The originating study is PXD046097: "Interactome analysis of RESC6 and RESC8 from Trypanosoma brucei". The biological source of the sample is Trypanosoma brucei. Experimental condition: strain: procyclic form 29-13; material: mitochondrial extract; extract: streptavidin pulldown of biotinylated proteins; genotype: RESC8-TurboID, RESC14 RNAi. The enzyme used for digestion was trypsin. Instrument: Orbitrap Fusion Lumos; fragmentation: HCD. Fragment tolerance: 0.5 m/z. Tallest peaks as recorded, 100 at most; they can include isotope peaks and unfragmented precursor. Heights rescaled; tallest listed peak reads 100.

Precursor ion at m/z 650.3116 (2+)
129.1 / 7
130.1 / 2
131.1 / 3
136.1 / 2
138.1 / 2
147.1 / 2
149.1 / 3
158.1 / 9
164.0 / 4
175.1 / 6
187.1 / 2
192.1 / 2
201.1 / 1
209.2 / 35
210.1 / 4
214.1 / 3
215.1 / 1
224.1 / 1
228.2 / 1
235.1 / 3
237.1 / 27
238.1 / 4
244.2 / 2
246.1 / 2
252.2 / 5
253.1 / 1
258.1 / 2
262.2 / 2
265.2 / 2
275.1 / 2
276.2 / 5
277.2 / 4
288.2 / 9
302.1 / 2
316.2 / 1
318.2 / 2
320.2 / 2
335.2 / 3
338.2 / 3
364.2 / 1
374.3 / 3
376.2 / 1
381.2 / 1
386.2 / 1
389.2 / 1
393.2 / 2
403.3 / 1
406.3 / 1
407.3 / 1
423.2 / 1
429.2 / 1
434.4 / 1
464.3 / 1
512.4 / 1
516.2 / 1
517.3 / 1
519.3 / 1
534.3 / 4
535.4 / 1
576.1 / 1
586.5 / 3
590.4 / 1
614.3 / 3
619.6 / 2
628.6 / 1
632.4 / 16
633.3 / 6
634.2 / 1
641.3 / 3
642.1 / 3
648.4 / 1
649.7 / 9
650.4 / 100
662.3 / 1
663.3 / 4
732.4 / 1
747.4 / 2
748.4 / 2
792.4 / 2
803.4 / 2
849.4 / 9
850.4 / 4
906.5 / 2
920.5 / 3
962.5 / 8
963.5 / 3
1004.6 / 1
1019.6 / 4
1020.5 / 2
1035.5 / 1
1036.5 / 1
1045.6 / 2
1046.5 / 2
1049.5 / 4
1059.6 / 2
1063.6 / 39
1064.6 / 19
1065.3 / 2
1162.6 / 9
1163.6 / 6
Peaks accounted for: 175.1 -> y1; 335.2 -> y2; 406.3 -> y3; 534.3 -> y4; 663.3 -> y5; 792.4 -> y6; 849.4 -> y7; 962.5 -> y8; 1063.6 -> y9; 1162.6 -> y10; 237.1 -> b2; 338.2 -> b3; 158.1 -> y1-NH3; 318.2 -> y2-NH3; 389.2 -> y3-NH3; 1045.6 -> y9-H2O; 1046.5 -> y9-NH3; 320.2 -> b3-H2O; 748.4 -> b7-H2O; 209.2 -> a2; 423.2 -> a4; 641.3 -> precursor-H2O^2+; 535.4 -> y4 iso1; 850.4 -> y7 iso1; 963.5 -> y8 iso1; 1064.6 -> y9 iso1; 1163.6 -> y10 iso1
Putative IDs:
1. HVTLGEEQAC(cam)R (prob. 99%)
Molecular formula: C52H86N18O19S
Calculated monoisotopic mass: 1298.6037 Da
Precursor error: +3.8 ppm
Backbone bonds with an ion: 10 of 10
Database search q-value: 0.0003